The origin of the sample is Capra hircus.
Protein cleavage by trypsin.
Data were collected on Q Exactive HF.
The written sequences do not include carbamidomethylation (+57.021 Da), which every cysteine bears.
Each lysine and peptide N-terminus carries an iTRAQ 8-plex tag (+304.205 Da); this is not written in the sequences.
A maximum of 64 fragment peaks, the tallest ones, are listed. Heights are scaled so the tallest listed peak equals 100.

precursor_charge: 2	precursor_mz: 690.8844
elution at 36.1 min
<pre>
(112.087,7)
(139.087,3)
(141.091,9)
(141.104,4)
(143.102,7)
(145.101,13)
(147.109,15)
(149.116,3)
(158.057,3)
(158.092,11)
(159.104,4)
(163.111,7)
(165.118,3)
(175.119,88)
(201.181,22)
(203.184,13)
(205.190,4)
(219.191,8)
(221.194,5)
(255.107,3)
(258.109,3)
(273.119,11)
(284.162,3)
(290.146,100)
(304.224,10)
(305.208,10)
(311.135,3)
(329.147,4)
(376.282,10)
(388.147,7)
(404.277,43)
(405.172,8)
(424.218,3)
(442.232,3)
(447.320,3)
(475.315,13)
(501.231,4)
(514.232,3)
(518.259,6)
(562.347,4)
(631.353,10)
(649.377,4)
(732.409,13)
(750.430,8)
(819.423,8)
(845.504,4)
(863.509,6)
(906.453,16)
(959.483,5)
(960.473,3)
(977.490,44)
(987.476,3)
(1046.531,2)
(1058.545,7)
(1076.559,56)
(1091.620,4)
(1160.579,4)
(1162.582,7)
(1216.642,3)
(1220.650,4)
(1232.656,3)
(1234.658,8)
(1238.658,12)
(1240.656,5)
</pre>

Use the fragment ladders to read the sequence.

The precursor at m/z 690.8844, charge 2+, has a neutral mass of 1379.754 Da.

From the C-terminus, the y series, with water plus one proton (19.018) as its origin:
y1 175.119: +156.101 = R
y2 290.146: +115.027 = D
y3 405.172: +115.026 = D
y4 518.259: +113.087 = L/I
y5 631.353: +113.094 = L/I
y7 819.423: +188.070 = maybe G + M, or S + T; order not shown
y8 906.453: +87.030 = S
y9 977.490: +71.037 = A
Taking the last y ion from MH+ leaves 403.27 = V with the terminal +304.21

For the b series, read from the N-terminus and start from a proton (1.007):
b1 404.277: +403.270 = V with the terminal +304.21
b2 475.315: +71.038 = A
b3 562.347: +87.032 = S
b4 649.377: +87.030 = S
b5 750.430: +101.053 = T
b6 863.509: +113.079 = L/I
b8 1091.620: +228.111 = maybe D + L/I, or E + V, or M + P; order not shown
(MH+ - H2O) less the final b ion: 271.13 = maybe D + R; order not shown

So the match is VASSTLLDDR, and its mass works out to 1379.756 Da. The mass differences alone cannot distinguish L from I.

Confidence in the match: 99%
Marked peaks: 112.087 is Imm-R-NH3; 158.092 is y1-NH3; 175.119 is y1; 273.119 is y2-NH3; 290.146 is y2; 376.282 is a1; 388.147 is y3-NH3; 404.277 is b1; 405.172 is y3; 447.320 is a2; 475.315 is b2; 501.231 is y4-NH3; 518.259 is y4; 562.347 is b3; 631.353 is y5; 649.377 is b4; 732.409 is b5-H2O; 750.430 is b5; 819.423 is y7; 845.504 is b6-H2O; 863.509 is b6; 906.453 is y8; 959.483 is y9-H2O; 960.473 is y9-NH3; 977.490 is y9; 1091.620 is b8